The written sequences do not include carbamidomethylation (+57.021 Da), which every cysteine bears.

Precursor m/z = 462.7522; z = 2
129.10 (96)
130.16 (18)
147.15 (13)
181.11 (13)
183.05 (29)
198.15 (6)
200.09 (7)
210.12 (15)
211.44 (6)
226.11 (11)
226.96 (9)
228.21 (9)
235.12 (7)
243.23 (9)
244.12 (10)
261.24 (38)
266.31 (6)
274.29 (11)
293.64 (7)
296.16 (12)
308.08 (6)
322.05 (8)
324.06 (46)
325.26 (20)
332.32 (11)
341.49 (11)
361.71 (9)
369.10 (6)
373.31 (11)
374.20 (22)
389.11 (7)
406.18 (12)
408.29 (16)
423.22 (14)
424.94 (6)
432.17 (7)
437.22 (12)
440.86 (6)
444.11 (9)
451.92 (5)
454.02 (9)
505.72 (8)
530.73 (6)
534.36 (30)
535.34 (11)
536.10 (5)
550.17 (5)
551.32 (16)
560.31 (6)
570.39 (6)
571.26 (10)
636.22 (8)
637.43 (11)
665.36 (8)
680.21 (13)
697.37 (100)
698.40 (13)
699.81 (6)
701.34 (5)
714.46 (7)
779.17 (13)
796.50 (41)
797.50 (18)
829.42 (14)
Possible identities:
1. KVYCINK | 0.99
Modifications: only the fixed ones | Calculated monoisotopic mass: 923.4899 Da | Error: -0.0 ppm | Matched intensity: 48% | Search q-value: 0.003 | Precursor neutral mass: 923.490 Da | Order not fixed by the main ion series: none
Peaks accounted for:
129.10 (96) (y1-H2O)
130.16 (18) (n/a)
147.15 (13) (y1)
181.11 (13) (n/a)
183.05 (29) (n/a)
198.15 (6) (n/a)
200.09 (7) (n/a)
210.12 (15) (b2-H2O)
211.44 (6) (n/a)
226.11 (11) (n/a)
226.96 (9) (n/a)
228.21 (9) (b2)
235.12 (7) (n/a)
243.23 (9) (y2-H2O)
244.12 (10) (n/a)
261.24 (38) (y2)
266.31 (6) (n/a)
274.29 (11) (n/a)
293.64 (7) (n/a)
296.16 (12) (n/a)
308.08 (6) (n/a)
322.05 (8) (n/a)
324.06 (46) (n/a)
325.26 (20) (n/a)
332.32 (11) (n/a)
341.49 (11) (n/a)
361.71 (9) (n/a)
369.10 (6) (n/a)
373.31 (11) (b3-H2O)
374.20 (22) (y3 or b3-NH3)
389.11 (7) (n/a)
406.18 (12) (n/a)
408.29 (16) (n/a)
423.22 (14) (n/a)
424.94 (6) (n/a)
432.17 (7) (n/a)
437.22 (12) (n/a)
440.86 (6) (n/a)
444.11 (9) (n/a)
451.92 (5) (n/a)
454.02 (9) (p-H2O^2+)
505.72 (8) (n/a)
530.73 (6) (n/a)
534.36 (30) (y4)
535.34 (11) (y4 13C)
536.10 (5) (n/a)
550.17 (5) (n/a)
551.32 (16) (b4)
560.31 (6) (n/a)
570.39 (6) (n/a)
571.26 (10) (n/a)
636.22 (8) (n/a)
637.43 (11) (n/a)
665.36 (8) (n/a)
680.21 (13) (n/a)
697.37 (100) (y5)
698.40 (13) (y5 13C)
699.81 (6) (n/a)
701.34 (5) (n/a)
714.46 (7) (n/a)
779.17 (13) (n/a)
796.50 (41) (y6)
797.50 (18) (y6 13C)
829.42 (14) (n/a)

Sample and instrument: Species of origin: Arabidopsis thaliana. Sample details: treatment: CLE45 peptide; material: roots; dose: 20 nM; time: 3 h treatment; extract: anti-GFP immunoprecipitate, gel lane 15-250 kDa. The proteins underwent trypsin digestion. Spectra were acquired on Orbitrap Fusion. Fragments were measured at unit resolution, so match them within 0.5 m/z.